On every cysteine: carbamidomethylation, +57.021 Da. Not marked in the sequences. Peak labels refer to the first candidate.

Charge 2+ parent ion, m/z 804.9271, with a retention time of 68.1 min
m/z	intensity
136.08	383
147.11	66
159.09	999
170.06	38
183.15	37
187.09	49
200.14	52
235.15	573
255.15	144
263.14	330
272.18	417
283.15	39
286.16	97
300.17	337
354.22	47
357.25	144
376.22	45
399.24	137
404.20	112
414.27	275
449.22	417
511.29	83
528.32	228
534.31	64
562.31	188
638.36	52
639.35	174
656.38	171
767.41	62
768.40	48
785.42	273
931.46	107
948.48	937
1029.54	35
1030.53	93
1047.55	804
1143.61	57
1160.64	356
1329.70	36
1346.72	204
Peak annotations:
  136.08 immonium Y
  147.11 y1
  159.09 immonium W
  235.15 a2
  263.14 b2
  272.18 int(WL-CO)
  286.16 int(VW)
  300.17 int(WL)
  357.25 y3
  376.22 int(LVY)
  399.24 int(VWL)
  414.27 y4
  449.22 b3
  511.29 y5-NH3
  528.32 y5
  534.31 a4
  562.31 b4
  639.35 y6-NH3
  656.38 y6
  767.41 y7-H2O
  785.42 y7
  931.46 y8-NH3
  948.48 y8
  1029.54 y9-H2O
  1030.53 y9-NH3
  1047.55 y9
  1143.61 y10-NH3
  1160.64 y10
  1329.70 y11-NH3
  1346.72 y11
Peptide call: YVWLVYEQNGPLK 99%
Modifications: none
Chemical formula: C78H113N17O20
Error: +3.0 ppm
Share of listed intensity explained: 93%
Protein match: Phosphatidylethanolamine-binding protein 1 (PEBP1, A0A6J2BRS3)
Location: 120-132
Organism: Zalophus californianus
Observed mass: 1607.840 Da
Stretches of unproven order: Y1-V2, P11-L12

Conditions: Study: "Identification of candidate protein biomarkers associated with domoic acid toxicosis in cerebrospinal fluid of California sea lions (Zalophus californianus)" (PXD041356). In terms of species, the sample is from Zalophus californianus. Post-mortem CSF (100 µg protein) lysed in SDS/TEAB, reduced with DTT, alkylated with chloroacetamide, S-Trap trypsin digestion, C18 cleanup; nano-LC C18 65 min gradient on Orbitrap Fusion Lumos, positive mode, DDA with HCD. The sample: material: cerebrospinal fluid; setting: stranded animals in rehabilitation, collected post-mortem. Digestion of the proteins employed trypsin. Source instrument: Orbitrap Fusion Lumos.